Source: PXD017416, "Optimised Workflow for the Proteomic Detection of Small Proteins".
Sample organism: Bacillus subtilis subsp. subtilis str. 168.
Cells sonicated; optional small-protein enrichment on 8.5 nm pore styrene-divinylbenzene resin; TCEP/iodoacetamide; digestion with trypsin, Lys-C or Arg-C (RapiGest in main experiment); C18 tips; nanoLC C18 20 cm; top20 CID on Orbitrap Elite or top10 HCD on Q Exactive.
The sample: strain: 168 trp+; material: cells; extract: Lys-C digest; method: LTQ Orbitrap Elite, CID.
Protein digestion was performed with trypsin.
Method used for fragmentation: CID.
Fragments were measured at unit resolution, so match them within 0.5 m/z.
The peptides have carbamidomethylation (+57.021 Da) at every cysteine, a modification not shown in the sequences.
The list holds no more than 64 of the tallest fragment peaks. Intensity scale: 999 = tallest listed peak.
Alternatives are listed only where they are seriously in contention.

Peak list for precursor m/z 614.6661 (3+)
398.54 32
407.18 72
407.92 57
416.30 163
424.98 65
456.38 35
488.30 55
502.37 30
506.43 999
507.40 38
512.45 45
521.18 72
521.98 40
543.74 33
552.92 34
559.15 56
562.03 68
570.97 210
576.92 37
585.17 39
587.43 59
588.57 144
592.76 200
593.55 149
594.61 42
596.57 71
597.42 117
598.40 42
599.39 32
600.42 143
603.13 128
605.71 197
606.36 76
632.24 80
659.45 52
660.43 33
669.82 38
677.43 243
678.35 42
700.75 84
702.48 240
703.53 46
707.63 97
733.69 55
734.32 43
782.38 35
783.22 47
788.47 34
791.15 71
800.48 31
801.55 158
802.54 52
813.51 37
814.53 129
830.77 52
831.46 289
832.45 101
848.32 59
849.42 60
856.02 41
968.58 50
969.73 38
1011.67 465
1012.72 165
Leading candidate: unknown
Measured neutral mass: 1840.976 Da